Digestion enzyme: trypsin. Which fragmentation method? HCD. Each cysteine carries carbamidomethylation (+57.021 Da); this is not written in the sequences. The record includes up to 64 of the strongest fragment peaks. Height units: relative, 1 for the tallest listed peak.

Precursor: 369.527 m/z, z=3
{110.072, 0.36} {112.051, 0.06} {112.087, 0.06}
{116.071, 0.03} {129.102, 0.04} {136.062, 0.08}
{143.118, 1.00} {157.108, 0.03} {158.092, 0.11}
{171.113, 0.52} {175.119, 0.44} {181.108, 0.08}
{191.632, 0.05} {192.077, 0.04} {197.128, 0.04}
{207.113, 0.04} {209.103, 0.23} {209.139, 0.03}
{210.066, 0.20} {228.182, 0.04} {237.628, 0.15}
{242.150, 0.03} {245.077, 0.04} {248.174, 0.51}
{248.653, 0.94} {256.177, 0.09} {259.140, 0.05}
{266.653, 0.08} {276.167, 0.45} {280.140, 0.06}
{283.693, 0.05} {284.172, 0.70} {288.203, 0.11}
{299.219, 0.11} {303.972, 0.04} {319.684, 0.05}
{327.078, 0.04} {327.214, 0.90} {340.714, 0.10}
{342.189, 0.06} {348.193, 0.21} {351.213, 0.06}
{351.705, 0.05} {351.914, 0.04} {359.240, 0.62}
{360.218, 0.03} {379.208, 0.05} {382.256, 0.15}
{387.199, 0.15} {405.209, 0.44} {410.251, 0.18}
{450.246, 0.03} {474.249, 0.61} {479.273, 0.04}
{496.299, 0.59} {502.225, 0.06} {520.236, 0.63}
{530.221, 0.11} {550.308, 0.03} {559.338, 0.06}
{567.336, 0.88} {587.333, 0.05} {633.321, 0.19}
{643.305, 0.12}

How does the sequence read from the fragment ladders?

The 3+ precursor at m/z 369.527 corresponds to a neutral mass of 1105.559 Da.

The y ladder begins at 19.018 (water plus a proton) and is read from the C-terminus:
y1 175.119: +156.101 = R
y2 276.167: +101.048 = T
y3 405.209: +129.042 = E
y4 520.236: +115.027 = D
y5 633.321: +113.085 = L/I
From the last y ion up to MH+: 473.25 = a gap of unknown composition

Start at 1.007 (a proton) and follow the b series from the N-terminus:
b2 256.177: +255.170 = possibly R + V (order not shown)
b3 327.214: +71.037 = A
b4 474.249: +147.035 = M(+15.99)
b5 587.333: +113.084 = L/I

Reading, N- to C-terminus: <255.170>AM(ox)LDETR (unresolved stretches are given as masses). Read L as L or I.

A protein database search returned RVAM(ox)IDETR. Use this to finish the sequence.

255.170 Da is RV, whose residues add up to 255.170.
Its calculated mass is 1105.555 Da, and the precursor gives 1105.559.

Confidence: 0.99
Fragment annotation:
327.214 → b3
520.236 → y4
474.249 → b4
276.167 → y2
175.119 → y1
405.209 → y3
348.193 → precursor-64^3+
633.321 → y5
410.251 → b4-64
387.199 → y3-18
237.628 → b4^2+
158.092 → y1-17
299.219 → a3
256.177 → b2
502.225 → y4-18
112.087 → immonium R-17
559.338 → a5
259.140 → y2-17
587.333 → b5
228.182 → a2
157.108 → y1-18